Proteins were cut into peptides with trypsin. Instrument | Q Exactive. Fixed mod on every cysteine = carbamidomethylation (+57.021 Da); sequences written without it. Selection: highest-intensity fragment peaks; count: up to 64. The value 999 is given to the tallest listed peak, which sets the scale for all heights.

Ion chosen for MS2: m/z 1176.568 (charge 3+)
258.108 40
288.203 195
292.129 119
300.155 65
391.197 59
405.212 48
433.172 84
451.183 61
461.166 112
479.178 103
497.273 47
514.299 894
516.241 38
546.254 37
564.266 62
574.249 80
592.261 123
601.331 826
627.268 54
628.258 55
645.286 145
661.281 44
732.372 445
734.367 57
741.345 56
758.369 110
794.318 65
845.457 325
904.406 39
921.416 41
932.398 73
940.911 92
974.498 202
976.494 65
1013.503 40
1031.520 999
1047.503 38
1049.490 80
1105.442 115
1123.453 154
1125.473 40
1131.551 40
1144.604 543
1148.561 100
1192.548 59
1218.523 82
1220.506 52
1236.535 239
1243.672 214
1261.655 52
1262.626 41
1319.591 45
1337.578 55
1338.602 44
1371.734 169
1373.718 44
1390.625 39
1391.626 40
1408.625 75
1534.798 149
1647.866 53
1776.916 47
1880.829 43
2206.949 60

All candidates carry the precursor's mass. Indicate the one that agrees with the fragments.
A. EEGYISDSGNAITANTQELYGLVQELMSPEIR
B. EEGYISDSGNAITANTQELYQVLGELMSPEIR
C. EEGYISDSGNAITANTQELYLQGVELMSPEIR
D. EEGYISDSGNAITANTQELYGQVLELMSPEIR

B fits best. Ion types: b and y; matched: 18 for A, 21 for B, 18 for C and 18 for D.

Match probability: 0.99
Annotated peaks: 258.108 -> internal QE, 288.203 -> y2+, 292.129 -> internal YQ, 300.155 -> internal LGE, 391.197 -> internal YQV, 405.212 -> internal LYQ, 451.183 -> a4+, 461.166 -> b4-H2O+, 479.178 -> b4+, 497.273 -> y4-NH3+, 514.299 -> y4+, 564.266 -> a5+, 574.249 -> b5-H2O+, 592.261 -> b5+, 601.331 -> y5+, 661.281 -> b6-H2O+, 732.372 -> y6+, 794.318 -> b7+, 845.457 -> y7+, 974.498 -> y8+, 1013.503 -> y9-H2O+, 1031.520 -> y9+, 1105.442 -> b11-H2O+, 1123.453 -> b11+, 1144.604 -> y10+, 1218.523 -> b12-H2O+, 1236.535 -> b12+, 1243.672 -> y11+, 1337.578 -> b13+, 1338.602 -> b13+ M+1, 1371.734 -> y12+, 1390.625 -> b14-H2O+, 1391.626 -> b14-H2O+ M+1, 1408.625 -> b14+, 1534.798 -> y13+, 1647.866 -> y14+, 1776.916 -> y15+, 1880.829 -> b18+